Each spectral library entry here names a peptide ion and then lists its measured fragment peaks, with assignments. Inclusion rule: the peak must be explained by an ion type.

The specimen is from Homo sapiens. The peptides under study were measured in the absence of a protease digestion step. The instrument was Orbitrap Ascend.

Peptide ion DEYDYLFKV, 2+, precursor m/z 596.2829
120.0807[24] = imm. F
136.0758[75] = imm. Y
217.0820[100] = a2
245.0767[46] = b2
246.1809[32] = y2
251.1039[12] = int YD-28
276.1701[26] = int FK
279.0989[8] = int YD
392.1817[14] = int DYL
393.2495[32] = y3
442.1608[15] = int YDY
523.1696[11] = b4
669.4024[17] = y5
784.4240[29] = y6
947.4879[95] = y7
Chance of being right: 99%

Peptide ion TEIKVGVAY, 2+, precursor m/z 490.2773
136.0758[33] = imm. Y
182.0813[59] = y1
203.1027[71] = a2
231.0977[46] = b2
242.1869[6] = int IK
253.1183[26] = y2
256.1658[4] = int VGV
327.2036[7] = int VGVA
344.1812[4] = b3
384.2608[17] = int KVGV
508.2781[6] = y5
628.3669[9] = b6
636.3718[31] = y6
727.4360[22] = b7
749.4561[100] = y7
770.4743[4] = a8
780.4641[6] = b8-18
798.4729[25] = b8
878.5005[6] = y8
Chance of being right: 99%

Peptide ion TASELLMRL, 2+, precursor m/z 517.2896
145.0972[32] = a2
173.0922[13] = b2
288.2036[4] = y2
419.2434[14] = y3
532.3277[25] = y4
645.4118[27] = y5
774.4553[19] = y6
843.4767[6] = y7-18
861.4868[100] = y7
932.5246[7] = y8
Chance of being right: 99%

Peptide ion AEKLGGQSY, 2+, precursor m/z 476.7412
136.0759[57] = imm. Y
173.0923[43] = a2
182.0814[53] = y1
201.0874[22] = b2
269.1130[45] = y2
330.1408[10] = int GGQS
442.2706[16] = b4
684.3693[21] = b7
735.3715[31] = y7-17
752.3959[100] = y7
771.3978[22] = b8
881.4351[13] = y8
Chance of being right: 99%

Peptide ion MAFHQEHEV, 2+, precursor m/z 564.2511
110.0714[25] = imm. H
120.0809[17] = imm. F
175.0900[24] = a2
203.0853[19] = b2
229.1187[26] = y2-18
267.1094[10] = int EH
285.1354[10] = int FH
384.1887[14] = y3
513.2304[11] = y4
555.2471[14] = parent-18^2
615.2694[10] = b5
623.2794[12] = y5-18
641.2887[16] = y5
744.3150[24] = b6
778.3492[90] = y6
853.3728[10] = a7
881.3744[88] = b7
925.4186[100] = y7
982.4203[24] = a8
993.3982[14] = b8-17
996.4537[39] = y8
1010.4157[78] = b8
Chance of being right: 99%